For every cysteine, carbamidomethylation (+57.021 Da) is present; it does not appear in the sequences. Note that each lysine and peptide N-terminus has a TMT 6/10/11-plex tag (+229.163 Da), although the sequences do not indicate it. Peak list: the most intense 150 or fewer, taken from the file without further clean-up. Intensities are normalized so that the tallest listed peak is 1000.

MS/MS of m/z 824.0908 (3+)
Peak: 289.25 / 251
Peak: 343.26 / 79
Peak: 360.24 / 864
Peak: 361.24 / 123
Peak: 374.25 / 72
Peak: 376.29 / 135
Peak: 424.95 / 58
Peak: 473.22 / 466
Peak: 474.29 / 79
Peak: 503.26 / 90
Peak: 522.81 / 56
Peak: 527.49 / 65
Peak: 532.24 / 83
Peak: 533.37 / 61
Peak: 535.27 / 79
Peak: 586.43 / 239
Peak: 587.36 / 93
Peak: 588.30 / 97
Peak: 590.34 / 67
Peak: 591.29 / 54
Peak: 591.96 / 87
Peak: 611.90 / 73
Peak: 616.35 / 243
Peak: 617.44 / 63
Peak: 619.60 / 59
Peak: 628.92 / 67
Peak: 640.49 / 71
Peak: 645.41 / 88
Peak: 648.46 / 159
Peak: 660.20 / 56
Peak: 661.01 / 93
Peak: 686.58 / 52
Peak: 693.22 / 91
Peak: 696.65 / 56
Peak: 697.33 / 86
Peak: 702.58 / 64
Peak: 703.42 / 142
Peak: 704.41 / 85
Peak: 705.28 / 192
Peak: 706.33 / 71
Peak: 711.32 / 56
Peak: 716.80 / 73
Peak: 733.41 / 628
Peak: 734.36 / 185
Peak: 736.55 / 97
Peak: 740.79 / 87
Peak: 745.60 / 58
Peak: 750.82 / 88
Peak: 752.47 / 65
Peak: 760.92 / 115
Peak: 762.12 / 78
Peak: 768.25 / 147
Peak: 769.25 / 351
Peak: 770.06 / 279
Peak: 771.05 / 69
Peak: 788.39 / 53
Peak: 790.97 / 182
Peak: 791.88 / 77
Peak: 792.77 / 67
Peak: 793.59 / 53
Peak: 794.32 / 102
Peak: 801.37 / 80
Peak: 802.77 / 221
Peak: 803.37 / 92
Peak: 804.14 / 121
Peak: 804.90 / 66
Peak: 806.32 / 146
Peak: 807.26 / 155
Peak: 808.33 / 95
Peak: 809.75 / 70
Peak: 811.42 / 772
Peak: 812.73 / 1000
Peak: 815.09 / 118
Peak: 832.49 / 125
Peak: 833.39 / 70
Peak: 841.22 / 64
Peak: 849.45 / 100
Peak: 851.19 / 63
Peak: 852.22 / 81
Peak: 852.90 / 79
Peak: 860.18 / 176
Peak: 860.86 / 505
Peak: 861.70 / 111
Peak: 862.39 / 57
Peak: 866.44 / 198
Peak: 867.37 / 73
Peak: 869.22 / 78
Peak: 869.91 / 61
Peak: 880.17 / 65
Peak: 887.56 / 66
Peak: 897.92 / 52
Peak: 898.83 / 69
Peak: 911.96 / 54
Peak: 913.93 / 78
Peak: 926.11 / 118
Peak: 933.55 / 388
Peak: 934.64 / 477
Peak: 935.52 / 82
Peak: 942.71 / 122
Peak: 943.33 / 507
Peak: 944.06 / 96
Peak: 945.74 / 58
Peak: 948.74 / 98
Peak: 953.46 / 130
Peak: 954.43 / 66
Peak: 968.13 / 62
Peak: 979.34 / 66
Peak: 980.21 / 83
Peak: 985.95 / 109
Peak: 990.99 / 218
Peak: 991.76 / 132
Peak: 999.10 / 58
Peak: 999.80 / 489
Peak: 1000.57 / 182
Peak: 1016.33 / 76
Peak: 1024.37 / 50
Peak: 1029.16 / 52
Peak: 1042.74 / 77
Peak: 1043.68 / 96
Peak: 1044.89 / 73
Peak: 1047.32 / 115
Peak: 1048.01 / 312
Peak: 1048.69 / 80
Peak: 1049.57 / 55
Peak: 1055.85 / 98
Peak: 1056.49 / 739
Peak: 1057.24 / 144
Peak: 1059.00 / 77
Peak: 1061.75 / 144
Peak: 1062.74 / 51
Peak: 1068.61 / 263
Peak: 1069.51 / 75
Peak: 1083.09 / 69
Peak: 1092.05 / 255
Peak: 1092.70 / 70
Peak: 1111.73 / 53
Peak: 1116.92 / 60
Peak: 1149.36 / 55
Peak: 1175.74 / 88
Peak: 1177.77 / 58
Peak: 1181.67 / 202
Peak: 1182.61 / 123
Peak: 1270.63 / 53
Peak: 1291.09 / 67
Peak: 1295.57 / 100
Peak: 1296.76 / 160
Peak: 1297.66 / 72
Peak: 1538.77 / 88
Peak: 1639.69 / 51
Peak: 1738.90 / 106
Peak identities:
289.25	y2
360.24	y3
361.24	y3 isotope
473.22	y4
474.29	y4 isotope
503.26	b2
586.43	y5
587.36	y5 isotope
588.30	y10²⁺
616.35	b3
617.44	b3 isotope
645.41	y11²⁺
648.46	b9²⁺
703.42	b4
704.41	b4 isotope
705.28	b10²⁺
733.41	y6
734.36	y6 isotope
769.25	b11²⁺
832.49	y7
833.39	y7 isotope
866.44	b5
867.37	b5 isotope
933.55	y8
943.33	b14²⁺
953.46	b6
954.43	b6 isotope
999.80	b15²⁺
1047.32	b16-H2O²⁺
1056.49	b16²⁺
1061.75	y9
1062.74	y9 isotope
1068.61	b7
1069.51	b7 isotope
1092.05	b17²⁺
1175.74	y10
1181.67	b8
1182.61	b8 isotope
1295.57	b9
Interpretation: CILSYSDLNNQTVM[Oxidation]IIANR - 99%
Modifications: oxidation on M14; Formula: C102[13C]4H177N28[15N]O34S2; Theoretical neutral mass: 2469.2559 Da; Precursor mass error: -2.1 ppm; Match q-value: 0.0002; Taxon: Paratrimastix pyriformis; Observed mass: 2469.251 Da; Order not fixed by the main ion series: C1-I2, N18-R19

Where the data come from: The sample under study is from Paratrimastix pyriformis. The protein sample was treated with trypsin for digestion. The fragmentation method was CID, and the measurements were made on Orbitrap Fusion. Expect fragment mass errors of up to 0.5 m/z.